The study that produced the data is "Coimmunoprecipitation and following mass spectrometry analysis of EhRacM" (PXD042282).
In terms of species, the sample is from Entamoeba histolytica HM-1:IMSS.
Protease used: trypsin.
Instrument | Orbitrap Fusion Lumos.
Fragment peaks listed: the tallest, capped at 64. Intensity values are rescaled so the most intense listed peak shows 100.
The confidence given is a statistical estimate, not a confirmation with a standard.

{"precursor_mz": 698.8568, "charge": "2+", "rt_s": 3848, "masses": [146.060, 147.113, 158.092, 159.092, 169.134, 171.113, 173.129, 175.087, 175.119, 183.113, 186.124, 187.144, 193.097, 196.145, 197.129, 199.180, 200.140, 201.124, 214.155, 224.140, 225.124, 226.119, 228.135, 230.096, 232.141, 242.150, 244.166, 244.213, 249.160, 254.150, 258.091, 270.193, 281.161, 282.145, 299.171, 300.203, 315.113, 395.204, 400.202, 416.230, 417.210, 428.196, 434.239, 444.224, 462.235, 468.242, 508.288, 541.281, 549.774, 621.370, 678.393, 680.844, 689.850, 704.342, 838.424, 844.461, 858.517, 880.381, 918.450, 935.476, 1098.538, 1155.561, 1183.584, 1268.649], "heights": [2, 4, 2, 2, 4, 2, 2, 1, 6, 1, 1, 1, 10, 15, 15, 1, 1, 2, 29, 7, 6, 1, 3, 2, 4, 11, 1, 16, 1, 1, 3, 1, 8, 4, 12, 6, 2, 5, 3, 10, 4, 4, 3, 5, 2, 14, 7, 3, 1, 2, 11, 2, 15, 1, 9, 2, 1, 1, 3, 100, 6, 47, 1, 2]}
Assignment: QIGYPC[+57.0215]GILYGR
Reliability: 99%
Next best: none found
Modifications: carbamidomethylation on C6
Formula: C63H97N17O17S
Calculated mass: 1395.6969 Da
Bond coverage: 11 of 11
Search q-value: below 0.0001
From protein: RNA helicase (EHI_151600, C4LSK1)
Residues the ladder does not order: none
Fragment assignments: y8+ (935.476); y10+ (1155.561); a2+ (214.155); precursor-H2O++ (689.850); y8++ (468.242); b3+ (299.171); b2+ (242.150); y6+ (678.393); y7+ (838.424); b3-H2O+ (281.161); b2-H2O+ (224.140); y4+ (508.288); y9+ (1098.538); b2-NH3+ (225.124); y1+ (175.119); y3+ (395.204); b4-H2O+ (444.224); y2+ (232.141); internal PC[+57.0215]GI (428.196); b3-NH3+ (282.145); y8-NH3+ (918.450); a4+ (434.239); internal PC[+57.0215] (258.091); b5-H2O+ (541.281); y11+ (1268.649); internal PC[+57.0215]G (315.113); internal PC[+57.0215]-CO (230.096); y1-NH3+ (158.092); internal IG (171.113); y5+ (621.370); b4+ (462.235); y9++ (549.774); internal PC[+57.0215]GILY (704.342)